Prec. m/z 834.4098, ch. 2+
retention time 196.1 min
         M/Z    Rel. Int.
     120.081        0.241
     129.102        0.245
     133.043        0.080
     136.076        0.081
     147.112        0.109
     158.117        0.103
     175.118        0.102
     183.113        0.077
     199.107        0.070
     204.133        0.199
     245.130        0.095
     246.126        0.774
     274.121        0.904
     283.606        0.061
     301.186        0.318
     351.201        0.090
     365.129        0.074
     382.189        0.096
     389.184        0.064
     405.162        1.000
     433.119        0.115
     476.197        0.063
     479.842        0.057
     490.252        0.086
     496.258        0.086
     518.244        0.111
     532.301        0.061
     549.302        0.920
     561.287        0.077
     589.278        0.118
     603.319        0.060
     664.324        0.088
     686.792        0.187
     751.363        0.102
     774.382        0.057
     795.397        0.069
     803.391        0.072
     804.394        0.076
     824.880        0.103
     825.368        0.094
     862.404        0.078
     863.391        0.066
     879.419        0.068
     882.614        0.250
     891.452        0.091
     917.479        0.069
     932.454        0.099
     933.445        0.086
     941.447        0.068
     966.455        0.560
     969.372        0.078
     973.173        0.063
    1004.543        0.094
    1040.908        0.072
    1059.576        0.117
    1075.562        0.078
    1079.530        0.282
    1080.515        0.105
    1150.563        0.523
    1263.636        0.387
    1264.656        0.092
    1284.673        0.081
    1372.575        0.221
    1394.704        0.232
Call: C(+57.02)LMLALSQSDPTFGK, high, 99%
Modified residues: carbamidomethylation on C1
Theoretical neutral mass: 1666.8059 Da
Share of listed intensity explained: 66%
Species: Homo sapiens
Neutral mass: 1666.805 Da
Marked peaks:
- y1, 147.112
- y2, 204.133
- y3, 351.201
- y5, 549.302
- y6, 664.324
- y7, 751.363
- y8, 879.419
- y9, 966.455
- y10, 1079.530
- y11, 1150.563
- y12, 1263.636
- y13, 1394.704
- b2, 274.121
- b3, 405.162
- b4, 518.244
- b5, 589.278
- y1-H2O, 129.102
- y8-NH3, 862.404
- a1, 133.043
- a2, 246.126
- a4, 490.252
- a5, 561.287
- internal-PT, 199.107
- internal-LM, 245.130
- F immonium, 120.081

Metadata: The origin of the sample is Homo sapiens. The sample: strain: K562; treatment: none (nuclear proteome); extract: nuclear extract, FASP digest; method: label-free, SAX fractionation; fraction: SAX pH 8. For digestion, trypsin was used. The technique used to fragment the peptides was HCD.